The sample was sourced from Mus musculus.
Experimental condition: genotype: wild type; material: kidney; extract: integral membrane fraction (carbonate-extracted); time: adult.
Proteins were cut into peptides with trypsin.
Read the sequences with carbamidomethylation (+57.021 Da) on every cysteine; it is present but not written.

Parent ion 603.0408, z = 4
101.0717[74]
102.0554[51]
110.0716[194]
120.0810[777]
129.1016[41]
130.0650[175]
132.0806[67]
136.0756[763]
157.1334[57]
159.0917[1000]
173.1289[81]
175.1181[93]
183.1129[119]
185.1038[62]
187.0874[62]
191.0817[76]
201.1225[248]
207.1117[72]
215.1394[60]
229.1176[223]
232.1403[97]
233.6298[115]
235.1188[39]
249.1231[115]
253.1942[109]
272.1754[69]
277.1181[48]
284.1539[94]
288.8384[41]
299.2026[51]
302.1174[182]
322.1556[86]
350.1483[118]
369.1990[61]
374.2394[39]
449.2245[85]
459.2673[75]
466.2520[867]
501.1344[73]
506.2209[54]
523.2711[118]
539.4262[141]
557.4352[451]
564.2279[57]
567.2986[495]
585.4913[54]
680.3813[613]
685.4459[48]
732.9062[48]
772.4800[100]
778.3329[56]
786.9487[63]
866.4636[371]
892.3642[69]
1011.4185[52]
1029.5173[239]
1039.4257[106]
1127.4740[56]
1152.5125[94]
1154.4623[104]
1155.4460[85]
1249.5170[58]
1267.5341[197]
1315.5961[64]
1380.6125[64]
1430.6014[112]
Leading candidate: IDSFQYHNDFIYWLTPHGR
Confidence: 99%
PTMs: none
Chemical formula: C114H153N29O30
Calculated mass: 2408.1338 Da
Intensity explained: 67%
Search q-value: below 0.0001
Species: Mus musculus
Neutral mass: 2408.134 Da
Fragment annotation: 101.07 imm(Q); 110.07 imm(H); 120.08 imm(F); 136.08 imm(Y); 159.09 imm(W); 175.12 y1; 185.10 y3++; 201.12 a2; 215.14 int(LT); 229.12 b2; 232.14 y2; 233.63 y4++; 235.12 int(PH); 284.15 y5++; 322.16 int(YW-CO); 350.15 int(YW); 369.20 y3; 449.22 y4-NH3; 466.25 y4; 567.30 y5; 680.38 y6; 866.46 y7; 1029.52 y8; 1249.52 b10-H2O; 1267.53 b10; 1380.61 b11